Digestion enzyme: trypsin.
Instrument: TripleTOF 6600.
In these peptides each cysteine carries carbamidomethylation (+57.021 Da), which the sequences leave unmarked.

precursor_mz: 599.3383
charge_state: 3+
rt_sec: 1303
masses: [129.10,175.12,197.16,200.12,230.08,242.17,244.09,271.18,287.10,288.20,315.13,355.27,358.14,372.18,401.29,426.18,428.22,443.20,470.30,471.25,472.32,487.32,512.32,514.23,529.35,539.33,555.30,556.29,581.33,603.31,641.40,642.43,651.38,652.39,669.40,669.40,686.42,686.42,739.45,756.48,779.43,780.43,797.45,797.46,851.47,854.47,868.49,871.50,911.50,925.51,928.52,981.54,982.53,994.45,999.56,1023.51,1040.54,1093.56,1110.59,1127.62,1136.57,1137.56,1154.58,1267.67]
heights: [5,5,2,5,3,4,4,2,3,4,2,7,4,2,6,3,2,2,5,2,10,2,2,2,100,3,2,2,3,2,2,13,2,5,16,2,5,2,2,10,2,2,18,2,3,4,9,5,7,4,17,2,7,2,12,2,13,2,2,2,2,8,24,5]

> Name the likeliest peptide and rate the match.
KLLDQAQAGDNIGALLR (very high, 99%)

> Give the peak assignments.
- 175.12: y1
- 288.20: y2
- 401.29: y3
- 472.32: y4
- 529.35: y5
- 642.43: y6
- 756.48: y7
- 871.50: y8
- 928.52: y9
- 999.56: y10
- 1127.62: y11
- 355.27: b3
- 470.30: b4
- 669.40: b6
- 797.45: b7
- 868.49: b8
- 925.51: b9
- 1040.54: b10
- 1154.58: b11
- 1267.67: b12
- 271.18: y2-NH3
- 512.32: y5-NH3
- 739.45: y7-NH3
- 854.47: y8-NH3
- 911.50: y9-NH3
- 981.54: y10-H2O
- 982.53: y10-NH3
- 1110.59: y11-NH3
- 581.33: b5-NH3
- 651.38: b6-H2O
- 779.43: b7-H2O
- 780.43: b7-NH3
- 851.47: b8-NH3
- 1023.51: b10-NH3
- 1136.57: b11-H2O
- 1137.56: b11-NH3
- 641.40: a6
- 230.08: int(DN)
- 244.09: int(DQ)
- 287.10: int(GDN)
- 315.13: int(DQA)
- 358.14: int(AGDN)
- 428.22: int(LDQA)

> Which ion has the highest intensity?
The signal at m/z 529.35 corresponds to y5, namely the last 5 residues (GALLR), charge 1+.

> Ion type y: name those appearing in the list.
y1, y2, y3, y4, y5, y6, y7, y8, y9, y10 and y11.

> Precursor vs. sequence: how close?
A theoretical m/z of 599.3390 puts the error at -1.2 ppm.